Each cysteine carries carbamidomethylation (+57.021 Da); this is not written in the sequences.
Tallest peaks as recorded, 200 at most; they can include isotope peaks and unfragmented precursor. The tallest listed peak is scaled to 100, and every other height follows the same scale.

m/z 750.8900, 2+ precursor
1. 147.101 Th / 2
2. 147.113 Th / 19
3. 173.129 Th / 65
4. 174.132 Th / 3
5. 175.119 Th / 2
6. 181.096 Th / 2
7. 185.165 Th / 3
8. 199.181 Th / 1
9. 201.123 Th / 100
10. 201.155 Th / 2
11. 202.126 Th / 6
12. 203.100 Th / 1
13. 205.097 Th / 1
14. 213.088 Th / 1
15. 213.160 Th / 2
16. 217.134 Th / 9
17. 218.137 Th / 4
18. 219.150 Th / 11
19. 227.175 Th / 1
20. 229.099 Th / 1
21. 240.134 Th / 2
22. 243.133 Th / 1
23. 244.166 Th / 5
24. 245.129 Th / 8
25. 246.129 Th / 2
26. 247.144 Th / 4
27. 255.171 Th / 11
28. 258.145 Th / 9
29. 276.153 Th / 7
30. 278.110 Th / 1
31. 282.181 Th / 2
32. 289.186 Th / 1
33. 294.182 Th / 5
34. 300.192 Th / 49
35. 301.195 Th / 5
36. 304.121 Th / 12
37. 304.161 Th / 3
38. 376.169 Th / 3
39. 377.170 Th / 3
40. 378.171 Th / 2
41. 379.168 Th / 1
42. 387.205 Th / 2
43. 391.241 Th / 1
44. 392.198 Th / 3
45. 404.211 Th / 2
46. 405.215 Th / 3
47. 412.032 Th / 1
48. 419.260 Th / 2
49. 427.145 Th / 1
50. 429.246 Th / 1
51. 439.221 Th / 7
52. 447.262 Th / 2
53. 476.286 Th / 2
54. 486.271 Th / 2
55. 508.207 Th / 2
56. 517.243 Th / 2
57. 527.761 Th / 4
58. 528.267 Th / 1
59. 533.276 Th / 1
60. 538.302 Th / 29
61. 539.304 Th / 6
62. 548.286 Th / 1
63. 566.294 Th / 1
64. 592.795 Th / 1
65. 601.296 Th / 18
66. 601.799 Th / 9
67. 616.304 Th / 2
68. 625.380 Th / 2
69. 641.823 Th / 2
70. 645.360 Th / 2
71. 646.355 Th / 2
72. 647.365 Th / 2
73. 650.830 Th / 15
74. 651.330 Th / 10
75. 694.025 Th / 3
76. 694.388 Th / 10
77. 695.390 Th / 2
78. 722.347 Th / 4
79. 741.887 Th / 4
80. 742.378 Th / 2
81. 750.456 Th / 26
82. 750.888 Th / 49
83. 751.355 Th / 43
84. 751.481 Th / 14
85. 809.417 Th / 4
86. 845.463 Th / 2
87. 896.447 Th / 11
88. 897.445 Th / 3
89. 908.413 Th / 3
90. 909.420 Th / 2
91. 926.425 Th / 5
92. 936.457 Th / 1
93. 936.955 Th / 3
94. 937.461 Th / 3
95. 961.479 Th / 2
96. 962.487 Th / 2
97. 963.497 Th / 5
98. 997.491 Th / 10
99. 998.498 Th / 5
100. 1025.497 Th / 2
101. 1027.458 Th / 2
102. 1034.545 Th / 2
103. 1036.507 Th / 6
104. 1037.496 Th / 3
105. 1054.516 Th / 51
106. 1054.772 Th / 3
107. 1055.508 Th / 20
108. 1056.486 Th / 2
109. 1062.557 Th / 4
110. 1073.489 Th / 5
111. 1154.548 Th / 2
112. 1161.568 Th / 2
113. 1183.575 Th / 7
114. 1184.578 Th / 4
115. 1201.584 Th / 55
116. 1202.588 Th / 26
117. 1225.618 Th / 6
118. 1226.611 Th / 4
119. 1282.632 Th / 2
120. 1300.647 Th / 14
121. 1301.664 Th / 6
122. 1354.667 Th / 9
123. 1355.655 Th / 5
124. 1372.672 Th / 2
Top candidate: SLVFGTSDRVYEK
Probability: 0.99
Mods: none
Precursor neutral mass: 1499.765 Da
Specificity: one end was not made by the enzyme
Fragment ions: 147.113 y1+, 276.153 y2+, 439.221 y3+, 694.388 y5+, 809.417 y6+, 405.215 y6++, 896.447 y7+, 997.491 y8+, 1054.516 y9+, 527.761 y9++, 1201.584 y10+, 601.296 y10++, 1300.647 y11+, 650.830 y11++, 201.123 b2+, 300.192 b3+, 447.262 b4+, 963.497 b9+, 1062.557 b10+, 1225.618 b11+, 1354.667 b12+, 258.145 y2-H2O+, 1036.507 y9-H2O+, 1037.496 y9-NH3+, 1183.575 y10-H2O+, 1282.632 y11-H2O+, 641.823 y11-H2O++, 282.181 b3-H2O+, 429.246 b4-H2O+, 486.271 b5-H2O+, 173.129 a2+, 741.887 parent-H2O++, 742.378 parent-NH3++, 750.888 parent++, 185.165 internal-LV-CO, 205.097 internal-FG, 213.160 internal-LV, 219.150 internal-VF-CO, 247.144 internal-VF, 548.286 internal-RVYE, 174.132 a2+ iso1, 202.126 b2+ iso1, 301.195 b3+ iso1, 528.267 y9++ iso1, 601.799 y10++ iso1, 651.330 y11++ iso1, 695.390 y5+ iso1, 897.445 y7+ iso1, 998.498 y8+ iso1, 1184.578 y10-H2O+ iso1, 1202.588 y10+ iso1, 1226.611 b11+ iso1

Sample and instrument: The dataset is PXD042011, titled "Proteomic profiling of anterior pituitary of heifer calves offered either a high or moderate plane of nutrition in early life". The sample was obtained from Bos taurus. Experimental condition: material: anterior pituitary; time: 21 weeks of age. Proteolytic enzyme: trypsin. Setup: Q Exactive HF, HCD.